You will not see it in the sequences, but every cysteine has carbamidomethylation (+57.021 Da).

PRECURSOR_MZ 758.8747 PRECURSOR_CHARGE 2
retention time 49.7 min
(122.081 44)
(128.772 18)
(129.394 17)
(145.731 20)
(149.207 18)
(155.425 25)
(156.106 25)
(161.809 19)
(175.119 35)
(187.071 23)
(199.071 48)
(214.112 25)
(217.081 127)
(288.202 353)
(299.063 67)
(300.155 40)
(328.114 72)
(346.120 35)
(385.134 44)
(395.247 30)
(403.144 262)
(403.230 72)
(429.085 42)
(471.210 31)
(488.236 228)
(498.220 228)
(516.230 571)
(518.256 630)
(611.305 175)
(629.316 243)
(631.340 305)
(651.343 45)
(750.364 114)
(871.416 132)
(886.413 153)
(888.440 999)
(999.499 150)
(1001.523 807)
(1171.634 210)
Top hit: DTEGLIQEIN(+0.98)DLR
How sure: near certain
Close rivals: none
Modifications: deamidation on N10
Elemental formula: C63H105N17O26
Calculated mass: 1515.7417 Da
Precursor mass error: -4.5 ppm
Bonds covered: 10 of 12
Taxon: Homo sapiens
Precursor neutral mass: 1515.735 Da
Order not fixed by the main ion series: D1-T2, Q7-E8
Peak annotations: 888.440 y7, 1001.523 y8, 518.256 y4, 516.230 b5, 288.202 y2, 631.340 y5, 403.144 b4, 629.316 b6, 488.236 a5, 498.220 b5-H2O, 1171.634 y10, 611.305 b6-H2O, 886.413 b8, 999.499 b9, 871.416 y7-NH3, 217.081 b2, 750.364 prec-NH3²⁺, 403.230 y3, 328.114 b3-H2O, 199.071 b2-H2O, 385.134 b4-H2O, 300.155 int EGL, 346.120 b3, 175.119 y1, 187.071 int EG

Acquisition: Source organism: Homo sapiens. The protease here was trypsin. The fragmentation method was HCD.